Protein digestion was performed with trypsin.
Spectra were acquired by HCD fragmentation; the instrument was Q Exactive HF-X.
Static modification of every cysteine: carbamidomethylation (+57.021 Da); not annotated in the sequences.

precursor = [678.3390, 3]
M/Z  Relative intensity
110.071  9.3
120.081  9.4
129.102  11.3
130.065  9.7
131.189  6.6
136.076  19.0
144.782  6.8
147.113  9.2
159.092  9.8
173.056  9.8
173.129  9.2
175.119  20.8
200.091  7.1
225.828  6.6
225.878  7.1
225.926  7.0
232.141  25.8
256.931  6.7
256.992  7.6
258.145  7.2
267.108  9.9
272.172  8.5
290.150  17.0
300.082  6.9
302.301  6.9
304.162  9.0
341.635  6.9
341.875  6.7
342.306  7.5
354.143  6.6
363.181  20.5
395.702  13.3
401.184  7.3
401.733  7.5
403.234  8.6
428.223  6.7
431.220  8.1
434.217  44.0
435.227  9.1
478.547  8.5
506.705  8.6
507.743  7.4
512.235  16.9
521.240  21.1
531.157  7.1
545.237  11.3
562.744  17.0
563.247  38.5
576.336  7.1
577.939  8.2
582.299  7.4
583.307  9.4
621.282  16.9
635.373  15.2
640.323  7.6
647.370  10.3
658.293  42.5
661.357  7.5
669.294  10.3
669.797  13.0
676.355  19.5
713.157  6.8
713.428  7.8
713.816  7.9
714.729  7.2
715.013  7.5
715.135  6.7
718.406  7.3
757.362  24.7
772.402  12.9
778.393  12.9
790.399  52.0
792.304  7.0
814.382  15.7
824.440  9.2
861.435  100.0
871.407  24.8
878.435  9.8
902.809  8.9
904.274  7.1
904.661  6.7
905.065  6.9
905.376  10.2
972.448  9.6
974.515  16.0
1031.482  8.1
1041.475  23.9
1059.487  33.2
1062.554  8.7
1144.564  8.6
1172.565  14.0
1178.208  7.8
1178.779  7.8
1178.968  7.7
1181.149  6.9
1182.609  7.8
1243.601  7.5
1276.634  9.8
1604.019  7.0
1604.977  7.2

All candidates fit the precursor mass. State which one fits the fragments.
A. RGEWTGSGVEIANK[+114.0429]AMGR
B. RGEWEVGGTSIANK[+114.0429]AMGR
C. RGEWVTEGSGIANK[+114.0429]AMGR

Candidate B, RGEWEVGGTSIANK[+114.0429]AMGR.

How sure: 0.99
Explained peaks:
y7	861.435
y6	790.399
y4	434.217
b5	658.293
b10	1059.487
y2	232.141
b8	871.407
b6	757.362
b10-H2O	1041.475
b10-H2O^2+	521.240
y1	175.119
y3	363.181
y5	676.355
y8	974.515
b7	814.382
b11	1172.565
y6^2+	395.702
imm. W	159.092
y12	1276.634
b9	972.448
a10	1031.482
y7^2+	431.220
b12	1243.601
internal-ANK[+114.0429]	428.223